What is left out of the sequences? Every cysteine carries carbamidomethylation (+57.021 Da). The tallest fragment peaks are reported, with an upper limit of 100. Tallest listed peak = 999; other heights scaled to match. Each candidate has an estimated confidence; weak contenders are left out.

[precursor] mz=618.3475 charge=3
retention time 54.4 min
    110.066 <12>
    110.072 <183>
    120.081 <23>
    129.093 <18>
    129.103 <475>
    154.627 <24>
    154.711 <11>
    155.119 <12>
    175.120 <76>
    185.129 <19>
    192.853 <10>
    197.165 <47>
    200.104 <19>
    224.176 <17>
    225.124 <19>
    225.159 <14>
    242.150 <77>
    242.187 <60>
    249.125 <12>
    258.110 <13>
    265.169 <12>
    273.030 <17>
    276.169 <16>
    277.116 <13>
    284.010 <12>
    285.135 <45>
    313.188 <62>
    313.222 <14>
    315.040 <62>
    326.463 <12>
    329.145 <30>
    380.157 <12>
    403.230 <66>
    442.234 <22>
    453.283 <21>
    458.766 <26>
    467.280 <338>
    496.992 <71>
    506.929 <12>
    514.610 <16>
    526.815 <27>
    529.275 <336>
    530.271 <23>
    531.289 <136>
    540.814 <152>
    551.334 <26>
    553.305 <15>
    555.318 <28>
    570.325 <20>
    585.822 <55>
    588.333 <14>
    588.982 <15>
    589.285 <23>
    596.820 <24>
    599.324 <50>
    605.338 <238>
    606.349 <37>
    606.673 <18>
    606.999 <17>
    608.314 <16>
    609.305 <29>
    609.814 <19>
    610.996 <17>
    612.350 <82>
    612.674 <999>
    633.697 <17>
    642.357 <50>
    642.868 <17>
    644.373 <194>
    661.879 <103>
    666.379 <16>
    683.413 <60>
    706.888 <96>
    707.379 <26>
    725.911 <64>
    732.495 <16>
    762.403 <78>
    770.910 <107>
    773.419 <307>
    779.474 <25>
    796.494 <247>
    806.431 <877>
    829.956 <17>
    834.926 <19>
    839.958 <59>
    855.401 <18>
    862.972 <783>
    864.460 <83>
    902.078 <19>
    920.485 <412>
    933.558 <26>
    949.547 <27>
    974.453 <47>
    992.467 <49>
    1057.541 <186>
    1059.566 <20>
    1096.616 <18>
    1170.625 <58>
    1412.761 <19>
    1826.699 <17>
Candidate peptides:
1. KLAQELIHFELQVER	0.99
Mods: none
Chemical formula: C84H137N23O24
Precursor mass error: -0.0 ppm
Bond coverage: 13 of 14
Protein match: Rho GTPase-activating protein 44 (ARHGAP44, Q17R89)
Protein positions: 104-118
Assigned peaks: immonium H at 110.072, immonium F at 120.081, y1+ at 175.120, internal LA at 185.129, internal AQ at 200.104, b2-H2O+ at 224.176, b2-NH3+ at 225.159, internal LQ at 242.150, b2+ at 242.187, internal QE at 258.110, internal HF at 285.135, internal LAQ at 313.188, b3+ at 313.222, internal AQE at 329.145, y3+ at 403.230, internal LAQE at 442.234, b8-NH3++ at 458.766, b8++ at 467.280, y8++ at 529.275, y4+ at 531.289, b9++ at 540.814, b5-NH3+ at 553.305, b5+ at 570.325, y9++ at 585.822, b10-NH3++ at 596.820, b10++ at 605.338, precursor-H2O+++ at 612.350, precursor-NH3+++ at 612.674, y10++ at 642.357, y5+ at 644.373, b11++ at 661.879, b6-NH3+ at 666.379, b6+ at 683.413, y11++ at 706.888, b12++ at 725.911, y12-NH3++ at 762.403, y12++ at 770.910, y6+ at 773.419, b7-NH3+ at 779.474, b7+ at 796.494, y13++ at 806.431, b14++ at 839.958, y14++ at 862.972, y7+ at 920.485, b8+ at 933.558, y8+ at 1057.541, y9+ at 1170.625, y11+ at 1412.761

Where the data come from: The material is from Homo sapiens. How were the ions fragmented? By HCD.